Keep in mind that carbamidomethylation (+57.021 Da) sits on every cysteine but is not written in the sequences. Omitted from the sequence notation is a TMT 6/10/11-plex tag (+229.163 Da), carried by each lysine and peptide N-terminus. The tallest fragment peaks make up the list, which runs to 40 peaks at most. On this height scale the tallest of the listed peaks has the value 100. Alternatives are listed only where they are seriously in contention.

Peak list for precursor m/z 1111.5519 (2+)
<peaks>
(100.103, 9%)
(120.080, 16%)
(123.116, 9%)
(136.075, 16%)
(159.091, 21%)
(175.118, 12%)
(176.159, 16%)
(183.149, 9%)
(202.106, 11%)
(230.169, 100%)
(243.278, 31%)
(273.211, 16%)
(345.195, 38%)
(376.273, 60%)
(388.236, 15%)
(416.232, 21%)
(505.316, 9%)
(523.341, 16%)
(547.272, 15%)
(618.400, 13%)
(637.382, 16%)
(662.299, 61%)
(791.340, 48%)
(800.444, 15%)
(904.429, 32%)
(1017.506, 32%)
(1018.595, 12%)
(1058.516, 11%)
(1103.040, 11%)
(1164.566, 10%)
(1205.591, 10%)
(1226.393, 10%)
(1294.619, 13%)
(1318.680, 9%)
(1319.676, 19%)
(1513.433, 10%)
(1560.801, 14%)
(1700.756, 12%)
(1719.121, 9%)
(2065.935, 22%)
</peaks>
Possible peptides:
#1 DAMDEILFEEYNFK 90%
Modified residues: only the fixed ones; Formula: C96[13C]8H154N18[15N]2O31S; Bonds covered: 12 of 13; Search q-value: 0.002; From protein: Actin-related protein 6 (NEMVEDRAFT_v1g138209, A7SYR0); Protein positions: 108-121; Organism: Nematostella vectensis; Residues the ladder does not order: none
What each peak is: 230.169 cleaved tag, 662.299 b4, 376.273 y1, 791.340 b5, 345.195 b1, 904.429 b6, 1017.506 b7, 416.232 b2, 120.080 imm(F), 523.341 y2, 136.075 imm(Y), 637.382 y3, 800.444 y4, 388.236 a2, 547.272 b3, 1560.801 y10, 1103.040 precursor-NH3(2+), 1164.566 b8, 1205.591 y7, 1318.680 y8

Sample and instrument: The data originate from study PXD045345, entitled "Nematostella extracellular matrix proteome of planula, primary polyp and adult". Taxonomy: Nematostella vectensis. The digestion used trypsin. Instrument = Q Exactive.